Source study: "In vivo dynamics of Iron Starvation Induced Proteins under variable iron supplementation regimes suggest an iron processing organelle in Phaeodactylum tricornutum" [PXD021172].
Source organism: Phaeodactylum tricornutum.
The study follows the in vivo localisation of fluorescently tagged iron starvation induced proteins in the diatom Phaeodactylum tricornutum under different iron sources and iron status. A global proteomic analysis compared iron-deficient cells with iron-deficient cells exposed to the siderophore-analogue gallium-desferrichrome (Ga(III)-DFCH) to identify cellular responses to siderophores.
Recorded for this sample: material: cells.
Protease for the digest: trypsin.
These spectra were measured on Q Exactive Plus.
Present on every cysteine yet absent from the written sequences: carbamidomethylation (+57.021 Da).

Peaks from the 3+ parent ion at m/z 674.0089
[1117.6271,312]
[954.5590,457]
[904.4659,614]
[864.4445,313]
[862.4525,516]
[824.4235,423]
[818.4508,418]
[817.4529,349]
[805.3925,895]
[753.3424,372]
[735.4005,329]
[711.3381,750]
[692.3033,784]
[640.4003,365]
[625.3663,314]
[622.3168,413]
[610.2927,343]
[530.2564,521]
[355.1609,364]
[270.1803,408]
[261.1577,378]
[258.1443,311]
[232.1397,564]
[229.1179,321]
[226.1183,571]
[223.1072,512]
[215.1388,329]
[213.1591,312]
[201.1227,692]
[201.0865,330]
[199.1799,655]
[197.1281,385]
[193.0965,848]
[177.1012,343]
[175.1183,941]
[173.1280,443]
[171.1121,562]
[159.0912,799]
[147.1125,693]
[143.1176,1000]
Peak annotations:
  175.1183 y1 +R
  232.1397 y2 +G
  610.2927 y6
  711.3381 y7 +T
  824.4235 y8 +L
  530.2564 b5
Likeliest peptide: TSQNVPQELQALTSFSGGR
How sure: very likely
Formula: C85H138N26O31; Calculated mass: 2019.0021 Da; Mass error: +1.4 ppm; Backbone bonds with an ion: 6 of 18; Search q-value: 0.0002; Protein match: RNA helicase (PHATRDRAFT_17862, B7FQS8); Protein positions: 499-517; Order not shown by the fragments: T1-V5, P6-A11, S14-G17